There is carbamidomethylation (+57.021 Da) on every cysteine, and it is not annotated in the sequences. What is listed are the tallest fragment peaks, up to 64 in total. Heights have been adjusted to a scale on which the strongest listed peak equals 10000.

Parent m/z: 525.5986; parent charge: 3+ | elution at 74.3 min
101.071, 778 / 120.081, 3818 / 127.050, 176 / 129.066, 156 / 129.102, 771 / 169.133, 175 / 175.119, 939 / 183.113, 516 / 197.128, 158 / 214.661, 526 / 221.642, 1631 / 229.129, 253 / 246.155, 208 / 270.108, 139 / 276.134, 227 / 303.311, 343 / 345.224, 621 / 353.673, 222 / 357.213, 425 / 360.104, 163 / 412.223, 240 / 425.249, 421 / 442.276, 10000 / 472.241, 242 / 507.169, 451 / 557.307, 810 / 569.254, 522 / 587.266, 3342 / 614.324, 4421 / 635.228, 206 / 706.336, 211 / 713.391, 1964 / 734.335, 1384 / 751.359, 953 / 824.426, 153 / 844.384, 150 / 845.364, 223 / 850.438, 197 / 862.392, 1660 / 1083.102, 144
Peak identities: 101.07 is immonium Q | 120.08 is immonium F | 169.13 is internal PV-CO | 175.12 is y1 | 197.13 is internal PV | 221.64 is y4²⁺ | 229.13 is y2-NH3 | 246.16 is y2 | 270.11 is internal GDP | 276.13 is internal FQ | 345.22 is y3 | 357.21 is b3 | 360.10 is internal EDD | 412.22 is y8-H2O²⁺ | 425.25 is y4-NH3 | 442.28 is y4 | 472.24 is b4 | 507.17 is internal EDDF | 557.31 is y5 | 569.25 is b5-H2O | 587.27 is b5 | 614.32 is y6 | 706.34 is a6 | 713.39 is y7 | 734.34 is b6 | 824.43 is y8-NH3 | 844.38 is b7-H2O | 845.36 is b7-NH3 | 862.39 is b7
Match: KVEDDFQVGDPVAR
How sure: 0.99
Mods: none; Error: +0.2 ppm; Share of listed intensity explained: 89%; Cleavages seen: 11 of 13; Protein match: Protocadherin Fat 4 (FAT4, A0A2B4T2G2); Location: 1622-1635; Species: Stylophora pistillata; Observed mass: 1573.774 Da

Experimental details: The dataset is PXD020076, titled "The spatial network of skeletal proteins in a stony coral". The sample originates from Stylophora pistillata. Bleached skeletal powder cross-linked with BS3 (5 or 10 mM), decalcified in 0.5 M EDTA into soluble and insoluble fractions, SDS-PAGE stacked, in-gel trypsin digestion; C18 reversed-phase LC-MS/MS on Q Exactive HF, cross-link search. Conditions of this sample: material: skeleton (cleaned skeletal powder); treatment: BS3 cross-linking; extract: EDTA-soluble skeletal organic matrix. Proteolytic enzyme: trypsin. Tandem mass spectra were obtained on Q Exactive HF.